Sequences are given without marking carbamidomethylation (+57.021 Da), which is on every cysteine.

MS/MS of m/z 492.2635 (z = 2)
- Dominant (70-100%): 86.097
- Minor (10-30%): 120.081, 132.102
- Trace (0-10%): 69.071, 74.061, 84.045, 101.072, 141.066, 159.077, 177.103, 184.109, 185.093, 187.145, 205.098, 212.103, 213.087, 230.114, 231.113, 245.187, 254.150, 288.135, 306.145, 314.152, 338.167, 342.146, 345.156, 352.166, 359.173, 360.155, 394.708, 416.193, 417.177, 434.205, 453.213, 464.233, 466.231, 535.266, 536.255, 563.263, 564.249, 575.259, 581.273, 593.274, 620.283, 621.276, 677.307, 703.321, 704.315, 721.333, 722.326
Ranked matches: {"QTFGFGTIL": "99%"}
Chemical formula: C47H70N10O13 | Theoretical neutral mass: 982.5124 Da | Matched intensity: 83% | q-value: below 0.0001 | Neutral mass: 982.512 Da
What each peak is: 74.061 immonium T, 84.045 immonium Q-NH3, 86.097 immonium L/I, 101.072 a1, 120.081 immonium F, 132.102 y1, 141.066 int. GT-H2O, 159.077 int. GT, 177.103 int. FG-CO, 205.098 int. FG, 212.103 b2-H2O, 213.087 b2-NH3, 230.114 b2, 245.187 y2, 288.135 int. TFG-H2O, 306.145 int. TFG, 352.166 int. FGF, 359.173 b3-H2O, 360.155 b3-NH3, 416.193 b4-H2O, 417.177 b4-NH3, 434.205 b4, 453.213 int. TFGF, 563.263 b5-H2O, 564.249 b5-NH3, 581.273 b5, 620.283 b6-H2O, 721.333 b7-H2O

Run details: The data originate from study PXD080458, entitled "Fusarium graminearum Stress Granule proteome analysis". Biological source: Fusarium graminearum. The sample: extract: stress granule-enriched fraction. Digestion was done with trypsin. The peptides were measured on Q Exactive.